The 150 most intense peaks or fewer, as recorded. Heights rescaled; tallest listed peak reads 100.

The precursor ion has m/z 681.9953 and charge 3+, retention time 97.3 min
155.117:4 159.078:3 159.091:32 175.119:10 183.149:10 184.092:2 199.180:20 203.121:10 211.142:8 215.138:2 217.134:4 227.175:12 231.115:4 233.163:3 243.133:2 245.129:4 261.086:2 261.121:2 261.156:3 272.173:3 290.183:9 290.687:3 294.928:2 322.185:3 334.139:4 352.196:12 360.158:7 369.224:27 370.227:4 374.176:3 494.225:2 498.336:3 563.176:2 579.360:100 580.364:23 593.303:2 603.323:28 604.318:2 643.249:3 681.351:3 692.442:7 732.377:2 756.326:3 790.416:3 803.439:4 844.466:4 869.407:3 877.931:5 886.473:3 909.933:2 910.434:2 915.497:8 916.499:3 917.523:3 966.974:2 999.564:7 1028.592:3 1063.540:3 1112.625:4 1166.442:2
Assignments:
y1 +R	175.119
y2 +P	272.173
y3 +P	369.224
y5 +PL	579.360
y5++	290.183
y6 +I	692.442
b2 +VM	231.115
b3 +E	360.158
b10	1166.442
y3-NH3	352.196
a2	203.121
internal IP-CO	183.149
internal IP	211.142
internal EL-CO	215.138
internal EL	243.133
internal LM	245.129
internal MEL	374.176
W immonium	159.091
y5++ isotope	290.687
y3 isotope	370.227
y5 isotope	580.364
Hits:
1. VMELMDAC(cam)DTWIPLPPR (0.99)
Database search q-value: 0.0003

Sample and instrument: The sample: organism: human gut metagenome; material: feces; clinical group: healthy; extract: protein fraction from sequential DNA/RNA/protein extraction, in-gel tryptic digest. Proteolysis was carried out with trypsin. Mass spectrometer: Q Exactive HF.